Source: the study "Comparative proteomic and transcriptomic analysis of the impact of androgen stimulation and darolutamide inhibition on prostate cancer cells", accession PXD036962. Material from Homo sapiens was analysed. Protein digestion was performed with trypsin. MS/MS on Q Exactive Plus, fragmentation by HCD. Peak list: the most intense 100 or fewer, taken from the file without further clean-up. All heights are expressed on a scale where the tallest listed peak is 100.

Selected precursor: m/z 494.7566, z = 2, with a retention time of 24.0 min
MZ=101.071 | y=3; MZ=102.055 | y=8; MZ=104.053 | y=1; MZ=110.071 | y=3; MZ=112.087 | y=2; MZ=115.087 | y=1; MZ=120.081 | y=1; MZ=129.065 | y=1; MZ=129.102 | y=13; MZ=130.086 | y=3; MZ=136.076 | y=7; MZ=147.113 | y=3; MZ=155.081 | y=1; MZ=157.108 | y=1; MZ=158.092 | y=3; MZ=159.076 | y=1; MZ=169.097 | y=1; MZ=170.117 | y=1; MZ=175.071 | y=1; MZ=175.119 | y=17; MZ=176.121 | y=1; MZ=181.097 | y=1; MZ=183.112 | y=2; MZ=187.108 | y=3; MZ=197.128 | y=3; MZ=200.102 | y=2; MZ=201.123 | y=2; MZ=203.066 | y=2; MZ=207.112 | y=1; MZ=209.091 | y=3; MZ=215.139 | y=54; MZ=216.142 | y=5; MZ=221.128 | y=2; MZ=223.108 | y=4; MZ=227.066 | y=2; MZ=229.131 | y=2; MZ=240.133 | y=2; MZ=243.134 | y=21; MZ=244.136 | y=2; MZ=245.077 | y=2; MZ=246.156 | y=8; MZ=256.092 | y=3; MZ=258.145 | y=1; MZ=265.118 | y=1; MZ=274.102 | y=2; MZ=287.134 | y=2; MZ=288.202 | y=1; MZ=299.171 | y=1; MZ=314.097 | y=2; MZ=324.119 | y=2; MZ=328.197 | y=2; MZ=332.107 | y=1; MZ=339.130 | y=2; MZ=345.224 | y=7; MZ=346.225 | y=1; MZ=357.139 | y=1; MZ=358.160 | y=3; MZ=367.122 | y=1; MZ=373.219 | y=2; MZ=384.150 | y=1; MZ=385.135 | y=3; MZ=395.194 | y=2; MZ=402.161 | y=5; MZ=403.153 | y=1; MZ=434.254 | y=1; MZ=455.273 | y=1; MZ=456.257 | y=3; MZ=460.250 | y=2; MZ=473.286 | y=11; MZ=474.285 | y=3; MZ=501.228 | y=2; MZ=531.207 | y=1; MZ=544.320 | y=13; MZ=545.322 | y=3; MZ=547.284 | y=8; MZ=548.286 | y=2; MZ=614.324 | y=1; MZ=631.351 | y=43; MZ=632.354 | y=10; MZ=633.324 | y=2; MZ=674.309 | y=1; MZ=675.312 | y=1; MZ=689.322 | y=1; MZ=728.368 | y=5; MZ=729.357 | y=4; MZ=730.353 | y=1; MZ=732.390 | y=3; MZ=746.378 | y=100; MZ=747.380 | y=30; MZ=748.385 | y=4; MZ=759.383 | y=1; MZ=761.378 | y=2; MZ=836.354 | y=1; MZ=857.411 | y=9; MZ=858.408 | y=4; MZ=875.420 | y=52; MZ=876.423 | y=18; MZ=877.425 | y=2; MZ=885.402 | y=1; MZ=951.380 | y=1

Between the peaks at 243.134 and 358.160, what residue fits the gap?
Subtraction gives 115.026, which matches the residue mass of aspartate (D) (115.027).

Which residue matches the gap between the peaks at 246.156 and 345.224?
With a residue mass of 99.068, valine (V) matches the gap of 99.068.

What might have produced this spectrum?
IEDSAQVAR [confident, 99%]

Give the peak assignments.
y7 746.378, a2 215.139, y8 875.420, y6 631.351, y7 M+1 747.380, b2 243.134, y8 M+1 876.423, y1 175.119, y5 544.320, y4 473.286, y6 M+1 632.354, y8-H2O 857.411, y2 246.156, E immonium 102.055, y3 345.224, y7-H2O 728.368, internal DSAQ 402.161, a2 M+1 216.142, y8-H2O M+1 858.408, y7 M+2 748.385, y7-NH3 729.357, b3 358.160, y4-NH3 456.257, internal DSA-H2O 256.092, Q immonium 101.071, y1-NH3 158.092, y4 M+1 474.285, y5 M+1 545.322, internal EDS-H2O 314.097, internal DS 203.066, y8 M+2 877.425, internal ED-H2O 227.066, internal AQ 200.102, y3-NH3 328.197, b2 M+1 244.136, R-NH3 immonium 112.087, internal SAQ 287.134, y2-NH3 229.131, internal DSA 274.102, internal ED 245.077, internal SA 159.076, y3 M+1 346.225, y6-NH3 614.324, y4-H2O 455.273, y1 M+1 176.121, internal AQV 299.171, internal DS-CO 175.071, internal EDS 332.107, y1-H2O 157.108

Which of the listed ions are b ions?
b2 and b3.

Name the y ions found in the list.
y1, y2, y3, y4, y5, y6, y7 and y8.